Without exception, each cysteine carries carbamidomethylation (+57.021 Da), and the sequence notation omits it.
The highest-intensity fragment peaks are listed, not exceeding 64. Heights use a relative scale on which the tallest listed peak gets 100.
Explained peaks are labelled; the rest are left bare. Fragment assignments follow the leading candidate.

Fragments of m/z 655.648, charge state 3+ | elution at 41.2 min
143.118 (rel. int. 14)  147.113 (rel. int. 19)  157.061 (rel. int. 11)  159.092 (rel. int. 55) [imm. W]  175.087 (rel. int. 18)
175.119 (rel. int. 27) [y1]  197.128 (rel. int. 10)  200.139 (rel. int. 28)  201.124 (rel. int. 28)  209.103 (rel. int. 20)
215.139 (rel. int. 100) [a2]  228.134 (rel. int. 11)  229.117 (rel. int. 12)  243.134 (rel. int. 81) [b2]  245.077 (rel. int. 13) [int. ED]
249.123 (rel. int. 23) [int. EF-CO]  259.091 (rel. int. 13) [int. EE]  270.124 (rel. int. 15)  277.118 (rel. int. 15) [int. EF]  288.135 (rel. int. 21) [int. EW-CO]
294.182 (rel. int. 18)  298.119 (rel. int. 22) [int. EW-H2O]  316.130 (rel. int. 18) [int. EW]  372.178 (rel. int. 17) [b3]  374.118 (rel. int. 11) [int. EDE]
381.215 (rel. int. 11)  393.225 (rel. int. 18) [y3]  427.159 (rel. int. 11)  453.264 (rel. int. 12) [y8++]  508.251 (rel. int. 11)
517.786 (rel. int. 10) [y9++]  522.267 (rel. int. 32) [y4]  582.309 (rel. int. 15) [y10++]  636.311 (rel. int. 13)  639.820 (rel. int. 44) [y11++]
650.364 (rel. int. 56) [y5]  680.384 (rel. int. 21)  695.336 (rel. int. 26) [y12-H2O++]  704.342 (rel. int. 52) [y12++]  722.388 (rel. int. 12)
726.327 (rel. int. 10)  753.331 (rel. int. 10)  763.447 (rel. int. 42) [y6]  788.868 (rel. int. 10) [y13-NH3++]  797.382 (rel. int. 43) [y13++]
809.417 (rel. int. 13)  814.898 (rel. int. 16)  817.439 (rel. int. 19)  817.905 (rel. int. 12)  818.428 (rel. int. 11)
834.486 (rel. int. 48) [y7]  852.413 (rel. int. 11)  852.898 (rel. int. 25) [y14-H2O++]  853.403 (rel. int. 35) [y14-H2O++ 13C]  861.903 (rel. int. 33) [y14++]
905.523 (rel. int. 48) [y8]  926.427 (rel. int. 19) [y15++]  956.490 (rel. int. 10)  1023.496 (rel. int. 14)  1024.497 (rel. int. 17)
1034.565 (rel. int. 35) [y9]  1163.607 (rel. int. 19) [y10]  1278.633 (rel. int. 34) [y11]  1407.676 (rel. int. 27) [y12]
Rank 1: LEEWEDEEAAIKEFAR
Confidence in the match: confident, 99%
Modified residues: none | Intensity explained: 72% | Backbone bonds with an ion: 14 of 15

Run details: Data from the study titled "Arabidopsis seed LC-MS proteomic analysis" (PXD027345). In terms of species, the sample is from Arabidopsis thaliana. The sample: strain: Columbia-0; material: germinating seeds; genotype: wild type; extract: total protein, chloroform/methanol precipitation, tryptic digest. The protease here was trypsin. Spectra from Q Exactive HF, fragmentation method HCD.